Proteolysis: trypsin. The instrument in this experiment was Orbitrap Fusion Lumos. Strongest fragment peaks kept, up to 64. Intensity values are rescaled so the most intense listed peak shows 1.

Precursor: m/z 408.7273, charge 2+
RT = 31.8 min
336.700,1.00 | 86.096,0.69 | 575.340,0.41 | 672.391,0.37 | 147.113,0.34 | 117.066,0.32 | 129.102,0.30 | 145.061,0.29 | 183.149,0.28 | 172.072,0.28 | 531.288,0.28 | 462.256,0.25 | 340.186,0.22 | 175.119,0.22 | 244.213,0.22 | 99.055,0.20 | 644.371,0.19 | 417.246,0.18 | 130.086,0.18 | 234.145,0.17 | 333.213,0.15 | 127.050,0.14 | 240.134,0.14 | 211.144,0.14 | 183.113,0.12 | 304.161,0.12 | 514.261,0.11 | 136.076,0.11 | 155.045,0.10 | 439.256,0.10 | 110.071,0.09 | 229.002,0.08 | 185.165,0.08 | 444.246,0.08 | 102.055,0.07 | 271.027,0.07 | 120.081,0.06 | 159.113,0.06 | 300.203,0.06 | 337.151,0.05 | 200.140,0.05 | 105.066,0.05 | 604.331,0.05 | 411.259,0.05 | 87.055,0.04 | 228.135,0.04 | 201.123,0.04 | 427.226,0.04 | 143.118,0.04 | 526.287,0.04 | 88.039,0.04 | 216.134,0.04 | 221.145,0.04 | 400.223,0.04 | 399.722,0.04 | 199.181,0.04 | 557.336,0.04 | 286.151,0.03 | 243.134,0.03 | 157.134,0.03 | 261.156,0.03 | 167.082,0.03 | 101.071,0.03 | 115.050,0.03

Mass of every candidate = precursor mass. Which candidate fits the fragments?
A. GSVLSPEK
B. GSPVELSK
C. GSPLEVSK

C, that is, GSPLEVSK. Compare the matched b and y ions: 5 for A, 6 for B and 8 for C.

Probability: 99%
Identified fragments: {"147.113": "y1 +K", "234.145": "y2 +S", "333.213": "y3 +V", "462.256": "y4 +E", "575.340": "y5 +L", "672.391": "y6 +P", "336.700": "y6^2", "145.061": "b2 +GS", "129.102": "y1-H2O", "130.086": "y1-NH3", "216.134": "y2-H2O", "444.246": "y4-H2O", "127.050": "b2-H2O", "117.066": "a2", "399.722": "precursor-H2O^2", "183.149": "internal PL-CO", "211.144": "internal PL", "243.134": "internal LE", "340.186": "internal PLE", "439.256": "internal PLEV", "526.287": "internal PLEVS", "86.096": "immonium L/I", "102.055": "immonium E", "400.223": "precursor-H2O^2 M+1"}